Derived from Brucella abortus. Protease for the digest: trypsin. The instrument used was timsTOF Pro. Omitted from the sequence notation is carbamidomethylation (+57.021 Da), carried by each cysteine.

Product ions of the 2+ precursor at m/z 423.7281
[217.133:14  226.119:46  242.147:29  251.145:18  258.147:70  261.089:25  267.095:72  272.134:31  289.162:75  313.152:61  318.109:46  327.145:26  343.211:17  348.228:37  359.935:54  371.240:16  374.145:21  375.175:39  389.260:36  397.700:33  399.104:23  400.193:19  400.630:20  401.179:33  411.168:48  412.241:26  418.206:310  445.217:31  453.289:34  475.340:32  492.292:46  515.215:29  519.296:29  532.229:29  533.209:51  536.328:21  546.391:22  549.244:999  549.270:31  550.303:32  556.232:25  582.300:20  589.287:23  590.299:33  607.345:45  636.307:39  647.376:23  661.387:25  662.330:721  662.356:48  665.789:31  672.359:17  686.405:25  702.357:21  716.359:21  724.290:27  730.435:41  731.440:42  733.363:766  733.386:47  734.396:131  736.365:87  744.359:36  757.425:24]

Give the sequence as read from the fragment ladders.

The uncharged mass of the precursor at m/z 423.7281 (2+) is 845.442 Da.

y ions read from the C-terminal end; the starting point is water plus a proton (19.018):
y(n) 289.162: +270.144 = a mass that would fit N + R
y(n) 418.206: +129.044 = E
y(n) 549.244: +131.038 = M
y(n) 662.330: +113.086 = L/I
y(n) 733.363: +71.033 = A
From the last y ion to the whole peptide (MH+): 113.09 = L/I

From these steps alone: LALME[270.144 Da]. L stands for leucine or isoleucine, which have the same mass.

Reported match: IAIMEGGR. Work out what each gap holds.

GGR accounts for the 270.144 gap (calc. 270.144).
Its calculated mass is 845.443 Da, and the precursor gives 845.442.

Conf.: 0.99
Peak labels: y5 at 549.244 | y7 at 733.363 | y6 at 662.330 | y4 at 418.206 | y3 at 289.162 | y4-NH3 at 401.179 | y3-NH3 at 272.134 | internal-ME at 261.089 | y4-H2O at 400.193